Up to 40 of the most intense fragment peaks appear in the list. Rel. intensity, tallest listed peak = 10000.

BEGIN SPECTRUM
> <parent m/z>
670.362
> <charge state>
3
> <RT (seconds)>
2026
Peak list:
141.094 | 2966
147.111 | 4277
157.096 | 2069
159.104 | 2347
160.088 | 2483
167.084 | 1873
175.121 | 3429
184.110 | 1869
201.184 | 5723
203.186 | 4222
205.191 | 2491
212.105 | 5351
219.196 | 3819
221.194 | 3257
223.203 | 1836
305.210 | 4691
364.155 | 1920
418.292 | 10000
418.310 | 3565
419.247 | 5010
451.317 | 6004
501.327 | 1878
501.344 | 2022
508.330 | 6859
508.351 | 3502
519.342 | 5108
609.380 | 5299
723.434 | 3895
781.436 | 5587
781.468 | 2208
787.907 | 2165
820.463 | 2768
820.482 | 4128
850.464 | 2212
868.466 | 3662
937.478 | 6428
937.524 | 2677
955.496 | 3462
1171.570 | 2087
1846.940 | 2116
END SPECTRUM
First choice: (itraq8)-LTFDSSFSPNTGK(itraq8)
Conf.: very high, 99%
Modified residues: an iTRAQ 8-plex tag on the N-terminus and an iTRAQ 8-plex tag on K13; Chemical formula: C76[13C]14H141N21[15N]2O28; Explained intensity: 48%; Bond coverage: 10 of 12; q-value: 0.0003; Precursor neutral mass: 2008.064 Da; Order not shown by the fragments: F3-D4, F7-S8
Ions assigned: y_1 +K(itraq8) (451.317); y_2 +G (508.330); y_3 +T (609.380); y_4 +N (723.434); y_5 +P (820.482); b_1 +(itraq8)-L (418.292); b_2 +T (519.342); b_4 +FD (781.436); b_5 +S (868.466); b_6 +S (955.496); b_2-H2O (501.327); b_5-H2O (850.464); b_6-H2O (937.478); b_8-H2O (1171.570); tag ion (305.210)

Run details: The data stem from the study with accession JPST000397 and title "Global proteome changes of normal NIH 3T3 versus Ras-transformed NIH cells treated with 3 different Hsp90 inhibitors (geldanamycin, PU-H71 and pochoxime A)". Species sampled: Mus musculus. Sample details: material: cultured fibroblast cells; time: 24 h treatment; medium: DMEM with 10% fetal bovine serum; mixed in run: normal NIH-3T3 and Ras-transformed NIH-3T3 cells treated with vehicle (DMSO), geldanamycin, PU-H71 or pochoxime A. The proteins underwent trypsin digestion. Acquisition was done on TripleTOF 5600.